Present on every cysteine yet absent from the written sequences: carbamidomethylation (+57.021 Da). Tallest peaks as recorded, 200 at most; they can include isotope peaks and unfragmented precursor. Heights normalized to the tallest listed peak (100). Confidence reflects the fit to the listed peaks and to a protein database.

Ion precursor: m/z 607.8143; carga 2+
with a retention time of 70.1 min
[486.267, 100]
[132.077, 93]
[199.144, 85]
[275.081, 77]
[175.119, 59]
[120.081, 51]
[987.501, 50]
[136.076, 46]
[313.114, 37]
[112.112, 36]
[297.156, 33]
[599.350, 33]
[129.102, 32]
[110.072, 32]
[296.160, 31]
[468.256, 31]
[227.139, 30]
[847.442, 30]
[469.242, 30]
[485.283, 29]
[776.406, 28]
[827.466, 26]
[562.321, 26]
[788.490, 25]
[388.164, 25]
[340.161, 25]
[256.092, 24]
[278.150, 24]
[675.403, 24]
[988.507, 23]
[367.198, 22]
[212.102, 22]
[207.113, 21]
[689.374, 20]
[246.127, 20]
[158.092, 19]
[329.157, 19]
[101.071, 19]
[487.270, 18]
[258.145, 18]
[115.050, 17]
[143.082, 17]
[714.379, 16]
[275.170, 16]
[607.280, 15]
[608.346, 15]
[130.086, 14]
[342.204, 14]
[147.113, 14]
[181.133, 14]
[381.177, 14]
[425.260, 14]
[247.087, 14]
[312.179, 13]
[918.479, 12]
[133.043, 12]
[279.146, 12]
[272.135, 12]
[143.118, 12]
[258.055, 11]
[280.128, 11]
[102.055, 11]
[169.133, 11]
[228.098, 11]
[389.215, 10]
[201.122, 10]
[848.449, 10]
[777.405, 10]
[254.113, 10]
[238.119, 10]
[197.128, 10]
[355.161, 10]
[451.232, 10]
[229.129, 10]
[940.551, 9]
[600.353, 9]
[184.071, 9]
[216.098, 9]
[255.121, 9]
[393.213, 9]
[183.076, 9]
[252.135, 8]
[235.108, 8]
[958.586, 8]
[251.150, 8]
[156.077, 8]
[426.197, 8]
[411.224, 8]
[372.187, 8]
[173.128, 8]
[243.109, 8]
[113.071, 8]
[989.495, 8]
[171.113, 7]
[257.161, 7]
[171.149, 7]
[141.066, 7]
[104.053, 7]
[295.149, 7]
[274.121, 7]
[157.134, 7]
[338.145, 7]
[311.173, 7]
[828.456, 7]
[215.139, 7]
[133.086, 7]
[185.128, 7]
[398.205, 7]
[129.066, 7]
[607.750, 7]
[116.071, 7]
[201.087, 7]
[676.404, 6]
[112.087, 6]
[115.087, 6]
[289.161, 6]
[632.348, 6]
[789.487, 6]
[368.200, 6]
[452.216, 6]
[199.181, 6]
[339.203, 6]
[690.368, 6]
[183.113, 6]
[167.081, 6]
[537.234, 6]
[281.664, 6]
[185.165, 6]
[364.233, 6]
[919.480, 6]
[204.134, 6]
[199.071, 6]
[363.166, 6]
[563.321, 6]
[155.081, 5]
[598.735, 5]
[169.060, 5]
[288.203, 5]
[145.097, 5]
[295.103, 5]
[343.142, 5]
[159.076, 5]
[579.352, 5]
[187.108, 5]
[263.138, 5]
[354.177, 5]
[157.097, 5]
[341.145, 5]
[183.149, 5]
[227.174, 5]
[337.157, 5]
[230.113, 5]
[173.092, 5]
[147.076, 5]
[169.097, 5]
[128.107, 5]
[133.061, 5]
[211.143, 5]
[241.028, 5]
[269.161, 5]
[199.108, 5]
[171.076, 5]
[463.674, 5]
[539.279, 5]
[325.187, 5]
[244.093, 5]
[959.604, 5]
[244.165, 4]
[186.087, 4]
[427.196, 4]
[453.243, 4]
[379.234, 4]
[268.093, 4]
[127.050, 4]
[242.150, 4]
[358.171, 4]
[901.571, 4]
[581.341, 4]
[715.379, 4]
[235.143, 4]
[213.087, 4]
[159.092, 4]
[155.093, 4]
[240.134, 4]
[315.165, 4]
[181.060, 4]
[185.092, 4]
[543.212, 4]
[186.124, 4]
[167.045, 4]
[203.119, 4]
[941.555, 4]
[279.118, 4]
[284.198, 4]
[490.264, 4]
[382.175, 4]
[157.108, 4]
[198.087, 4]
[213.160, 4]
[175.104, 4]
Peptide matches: {"NCILDLPNQK": "99%"}
PTMs: only the fixed ones; Formula: C51H87N15O17S; Monoisotopic mass: 1213.6125 Da; Cleavages seen: 8 of 9; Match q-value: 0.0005; Precursor neutral mass: 1213.614 Da; Termini: one end was not made by the enzyme; Order taken from the database: N1-C2
Ion assignments: 147.113 [y1], 275.170 [y2], 389.215 [y3], 486.267 [y4], 599.350 [y5], 714.379 [y6], 827.466 [y7], 940.551 [y8], 275.081 [b2], 388.164 [b3], 129.102 [y1-H2O], 130.086 [y1-NH3], 257.161 [y2-H2O], 258.145 [y2-NH3], 372.187 [y3-NH3], 468.256 [y4-H2O], 469.242 [y4-NH3], 258.055 [b2-NH3], 247.087 [a2], 325.187 [int LPN], 340.161 [int PNQ], 342.204 [int ILD], 453.243 [int LPNQ], 101.071 [immonium Q], 133.043 [immonium C(cam)], 487.270 [y4+i], 600.353 [y5+i], 715.379 [y6+i], 941.555 [y8+i]

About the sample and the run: The sample was obtained from Arabidopsis thaliana. enzyme=trypsin. Setup: Q Exactive Plus, HCD.